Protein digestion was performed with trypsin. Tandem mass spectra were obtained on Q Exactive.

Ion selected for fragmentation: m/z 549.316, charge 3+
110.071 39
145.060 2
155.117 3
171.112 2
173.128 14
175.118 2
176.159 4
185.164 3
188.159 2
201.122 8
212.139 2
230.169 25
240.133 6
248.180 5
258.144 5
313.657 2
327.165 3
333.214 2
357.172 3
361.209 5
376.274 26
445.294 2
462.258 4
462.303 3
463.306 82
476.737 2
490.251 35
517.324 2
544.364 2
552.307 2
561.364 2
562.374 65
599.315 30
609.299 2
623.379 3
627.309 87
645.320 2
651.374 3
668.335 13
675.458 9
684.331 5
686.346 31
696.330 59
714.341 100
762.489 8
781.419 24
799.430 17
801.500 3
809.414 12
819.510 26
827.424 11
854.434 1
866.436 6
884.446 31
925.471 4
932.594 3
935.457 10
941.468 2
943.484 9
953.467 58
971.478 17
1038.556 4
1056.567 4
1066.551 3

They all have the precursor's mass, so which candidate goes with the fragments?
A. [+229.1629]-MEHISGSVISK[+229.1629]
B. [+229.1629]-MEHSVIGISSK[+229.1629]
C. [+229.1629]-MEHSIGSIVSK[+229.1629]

C - [+229.1629]-MEHSIGSIVSK[+229.1629].

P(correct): 0.99
Peaks accounted for: y1 +K[+229.1629] at 376.27 | y2 +S at 463.31 | y3 +V at 562.37 | y4 +I at 675.46 | y5 +S at 762.49 | y6 +G at 819.51 | y7 +I at 932.59 | b1 +[+229.1629]-M at 361.21 | b2 +E at 490.25 | b3 +H at 627.31 | b4 +S at 714.34 | b5 +I at 827.42 | b6 +G at 884.45 | b7 +S at 971.48 | y2-H2O at 445.29 | y3-H2O at 544.36 | y6-H2O at 801.50 | b3-H2O at 609.30 | b4-H2O at 696.33 | b5-H2O at 809.41 | b6-H2O at 866.44 | b7-H2O at 953.47 | b8-H2O at 1066.55 | a1 at 333.21 | a2 at 462.26 | a3 at 599.32 | a4 at 686.35 | a5 at 799.43 | a7 at 943.48 | int(GS) at 145.06 | int(IG) at 171.11 | int(SI-CO) at 173.13 | int(SI) at 201.12 | int(SIG-H2O) at 240.13 | int(SIG) at 258.14 | imm(H) at 110.07 | intact tag at 230.17